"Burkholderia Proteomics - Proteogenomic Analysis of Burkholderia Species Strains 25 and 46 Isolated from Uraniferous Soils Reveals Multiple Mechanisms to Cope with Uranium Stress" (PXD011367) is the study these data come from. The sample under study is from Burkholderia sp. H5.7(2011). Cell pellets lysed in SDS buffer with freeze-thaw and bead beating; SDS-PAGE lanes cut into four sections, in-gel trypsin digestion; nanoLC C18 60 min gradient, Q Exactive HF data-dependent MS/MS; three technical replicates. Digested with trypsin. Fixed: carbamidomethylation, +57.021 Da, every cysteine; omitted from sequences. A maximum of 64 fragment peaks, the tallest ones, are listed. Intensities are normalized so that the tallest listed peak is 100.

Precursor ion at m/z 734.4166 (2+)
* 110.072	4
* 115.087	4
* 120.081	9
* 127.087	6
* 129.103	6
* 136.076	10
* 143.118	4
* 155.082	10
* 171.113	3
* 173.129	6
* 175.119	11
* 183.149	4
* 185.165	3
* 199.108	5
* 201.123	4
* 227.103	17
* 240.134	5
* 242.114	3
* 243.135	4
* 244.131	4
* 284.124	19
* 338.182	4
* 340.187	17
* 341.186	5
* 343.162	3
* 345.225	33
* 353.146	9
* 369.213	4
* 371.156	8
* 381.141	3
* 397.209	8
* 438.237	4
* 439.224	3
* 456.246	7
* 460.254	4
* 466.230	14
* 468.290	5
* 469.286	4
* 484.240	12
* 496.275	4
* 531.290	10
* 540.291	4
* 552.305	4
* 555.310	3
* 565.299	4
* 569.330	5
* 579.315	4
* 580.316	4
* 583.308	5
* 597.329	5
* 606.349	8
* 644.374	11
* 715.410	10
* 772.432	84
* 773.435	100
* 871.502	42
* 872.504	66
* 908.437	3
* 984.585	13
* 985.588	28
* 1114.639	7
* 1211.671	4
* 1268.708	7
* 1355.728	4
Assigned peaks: 175.119 -> y1 +R, 345.225 -> y3 +GL, 460.254 -> y4 +D, 531.290 -> y5 +A, 644.374 -> y6 +L, 715.410 -> y7 +A, 772.432 -> y8 +G, 871.502 -> y9 +V, 984.585 -> y10 +L, 201.123 -> b2 +LS, 484.240 -> b5 +GPE, 597.329 -> b6 +L, 240.134 -> b3-H2O, 466.230 -> b5-H2O, 579.315 -> b6-H2O, 173.129 -> a2, 456.246 -> a5, 569.330 -> a6, 242.114 -> int(SGP), 284.124 -> int(GPE), 340.187 -> int(PEL), 371.156 -> int(SGPE), 397.209 -> int(GPEL), 496.275 -> int(PELVG)
Sequence: LSGPELVGALADGLR
Probability correct: 99%
Theoretical neutral mass: 1466.8093 Da | Matched intensity: 47% | Bonds covered: 10 of 14 | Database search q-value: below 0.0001 | Observed mass: 1466.819 Da | Order taken from the database: L1-S2, G3-E5, G13-L14